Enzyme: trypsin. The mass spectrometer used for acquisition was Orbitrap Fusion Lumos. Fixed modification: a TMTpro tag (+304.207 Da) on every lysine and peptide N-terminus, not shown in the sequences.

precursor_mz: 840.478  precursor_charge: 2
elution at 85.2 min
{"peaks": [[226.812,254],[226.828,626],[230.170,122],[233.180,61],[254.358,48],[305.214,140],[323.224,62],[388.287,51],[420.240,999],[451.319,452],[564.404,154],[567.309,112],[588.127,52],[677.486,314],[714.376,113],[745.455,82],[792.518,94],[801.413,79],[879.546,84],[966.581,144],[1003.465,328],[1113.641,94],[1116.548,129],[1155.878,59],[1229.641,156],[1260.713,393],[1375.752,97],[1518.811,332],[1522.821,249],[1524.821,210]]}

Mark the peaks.
451.319  y(1)
564.404  y(2)
677.486  y(3)
792.518  y(4)
879.546  y(5)
966.581  y(6)
1113.641  y(7)
1260.713  y(8)
420.240  b(1)
567.309  b(2)
714.376  b(3)
801.413  b(4)
1003.465  b(6)
1116.548  b(7)
1229.641  b(8)
305.214  whole tag

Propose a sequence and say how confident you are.
N[Deamidated]FFSSDLLK
Chance of being right: 0.99